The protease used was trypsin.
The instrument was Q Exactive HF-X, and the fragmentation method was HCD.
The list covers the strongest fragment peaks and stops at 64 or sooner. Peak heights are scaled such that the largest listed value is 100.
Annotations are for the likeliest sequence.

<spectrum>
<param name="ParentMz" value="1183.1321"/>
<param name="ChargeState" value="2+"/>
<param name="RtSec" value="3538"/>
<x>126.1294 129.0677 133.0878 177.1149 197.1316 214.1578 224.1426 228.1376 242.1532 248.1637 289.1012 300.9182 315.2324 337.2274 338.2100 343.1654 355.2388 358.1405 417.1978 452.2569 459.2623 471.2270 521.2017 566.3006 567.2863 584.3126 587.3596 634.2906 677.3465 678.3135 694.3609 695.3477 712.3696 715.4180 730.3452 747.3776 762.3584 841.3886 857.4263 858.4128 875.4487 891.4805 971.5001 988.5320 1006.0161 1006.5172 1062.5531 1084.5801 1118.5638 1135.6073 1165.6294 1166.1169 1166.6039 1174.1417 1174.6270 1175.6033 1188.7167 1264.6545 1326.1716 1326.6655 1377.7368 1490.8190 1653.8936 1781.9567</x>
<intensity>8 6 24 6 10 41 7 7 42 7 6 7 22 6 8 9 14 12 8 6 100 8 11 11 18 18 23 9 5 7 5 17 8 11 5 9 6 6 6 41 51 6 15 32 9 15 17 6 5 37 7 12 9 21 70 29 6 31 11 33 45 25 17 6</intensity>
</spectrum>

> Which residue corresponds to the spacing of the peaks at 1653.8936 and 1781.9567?
Difference 128.0631, in line with glutamine (Q) (residue mass 128.0586).

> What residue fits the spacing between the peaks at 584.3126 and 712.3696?
With a residue mass of 128.0586, glutamine (Q) matches the gap of 128.0570.

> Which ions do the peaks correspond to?
y2 248.1637, y4 459.2623, y5 587.3596, y6 715.4180, y7 875.4487, y8 988.5320, y9 1135.6073, y10 1264.6545, y11 1377.7368, y12 1490.8190, y13 1653.8936, y14 1781.9567, y14++ 891.4805, y16++ 1006.0161, y17++ 1062.5531, b2 242.1532, b3 355.2388, b5 584.3126, b6 712.3696, b2-H2O 224.1426, b3-H2O 337.2274, b3-NH3 338.2100, b4-NH3 452.2569, b5-H2O 566.3006, b5-NH3 567.2863, b6-H2O 694.3609, b6-NH3 695.3477, b7-H2O 857.4263, b7-NH3 858.4128, b8-NH3 971.5001, b9-NH3 1084.5801, a2 214.1578, precursor-NH3++ 1174.6270, int(IN) 228.1376, int(C[+57.0215]Q) 289.1012, int(IND) 343.1654, int(NDQ) 358.1405, int(C[+57.0215]QK) 417.1978, int(INDQ) 471.2270, y16++ isotope 1006.5172

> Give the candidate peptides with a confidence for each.
QIINDQYILEFIC[+57.0215]QKPNTK (firm, 99%)

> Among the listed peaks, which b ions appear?
b2, b3, b5 and b6.

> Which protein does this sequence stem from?
Carbamoyl-phosphate synthase small subunit (CKN69_01940, A0A5F0MX12, Carnobacterium divergens), residues 295 to 313.

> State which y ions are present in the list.
y2, y4, y5, y6, y7, y8, y9, y10, y11, y12, y13, y14, y16 and y17.